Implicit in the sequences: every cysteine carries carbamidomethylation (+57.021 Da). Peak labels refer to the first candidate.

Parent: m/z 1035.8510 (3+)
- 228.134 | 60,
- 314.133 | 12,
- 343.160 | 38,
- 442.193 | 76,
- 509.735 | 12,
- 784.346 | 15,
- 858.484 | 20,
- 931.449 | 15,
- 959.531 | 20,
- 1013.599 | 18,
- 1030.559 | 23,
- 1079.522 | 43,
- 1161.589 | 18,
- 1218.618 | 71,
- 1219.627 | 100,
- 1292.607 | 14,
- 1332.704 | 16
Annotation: {"858.484": "y8", "959.531": "y9", "1030.559": "y10", "1161.589": "y11", "1218.618": "y12", "228.134": "b3", "343.160": "b4", "784.346": "b9", "314.133": "int DPT", "442.193": "int PTGAD", "1219.627": "y12 isotope"}
Assignment: GVADPTGADPLVEYEM(+15.99)LLGMATGQAEAVRK (prob. 85%)
Molecular formula: C133H217N35O46S2
Calculated monoisotopic mass: 3104.5158 Da
Precursor mass error: +4.9 ppm
Explained intensity: 79%
Bond coverage: 8 of 29
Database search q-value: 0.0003
Observed mass: 3104.531 Da
Residues whose order the peaks leave open: G1-A3, P5-D9, P10-L18, G23-K30

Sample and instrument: The analysed material came from Microbacterium sp. Recorded for this sample: strain: HG3. The digesting enzyme was trypsin. Acquisition was done on Q Exactive HF.